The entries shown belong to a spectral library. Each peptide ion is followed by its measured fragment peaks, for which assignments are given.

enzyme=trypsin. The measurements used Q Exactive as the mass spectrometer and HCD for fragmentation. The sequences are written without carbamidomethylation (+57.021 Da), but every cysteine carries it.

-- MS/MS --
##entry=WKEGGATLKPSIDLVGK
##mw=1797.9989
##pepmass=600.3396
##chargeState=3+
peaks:
129.102 [999] y1-H2O
130.065 [56]
130.086 [117] y1-NH3
132.081 [92]
136.076 [43]
147.113 [177] y1
157.097 [32] int VG
158.060 [95]
159.092 [442] W immonium
169.097 [28]
170.060 [298]
175.119 [39]
184.108 [27]
185.092 [66] int PS
186.124 [101] y2-H2O
187.108 [32] y2-NH3
187.144 [30] int TL-CO
193.108 [196]
199.181 [70]
201.123 [41] int SI
204.134 [417] y2
214.119 [45]
215.139 [31] int TL
229.118 [36] int ID
241.111 [55]
242.186 [65] int LK
243.133 [29]
260.197 [111]
269.107 [215]
269.125 [48]
270.160 [202]
280.166 [37]
285.156 [57]
286.140 [35]
287.134 [27] int GGAT
298.155 [355] b2-NH3
303.202 [129] y3
308.117 [29]
315.182 [63] b2
371.230 [30]
372.176 [27]
380.156 [74]
382.209 [40]
395.191 [27]
398.167 [91]
400.220 [27]
413.203 [148] int PSID
414.745 [181] y8^2
416.287 [103] y4
444.224 [68] b3
478.792 [48] y9^2
498.292 [36]
508.278 [41]
511.252 [76]
518.284 [29]
526.288 [137] int PSIDL
529.262 [43]
529.381 [32]
531.314 [68] y5
552.262 [36]
568.289 [98]
570.269 [40]
585.334 [44]
591.815 [46]
597.360 [27]
607.345 [31]
619.289 [30]
625.357 [88] int PSIDLV
631.365 [30]
644.398 [40] y6
654.384 [40]
657.357 [60]
678.398 [78] y14^2
683.353 [49]
692.368 [42] b13^2
721.901 [29]
729.434 [39]
730.351 [44] b7
730.434 [43]
731.429 [79] y7
733.914 [67] y15-H2O^2
742.919 [222] y15^2
753.451 [49]
777.913 [29]
786.422 [158]
800.473 [35]
806.967 [92] y16^2
810.470 [32] y8-H2O
812.398 [62]
812.968 [35]
828.482 [576] y8
842.964 [70]
843.452 [61]
932.530 [172]
941.439 [88]
956.577 [71] y9
971.533 [32] b9
1063.575 [108]
1069.557 [49]
1069.668 [31] y10
Assignment confidence: 0.99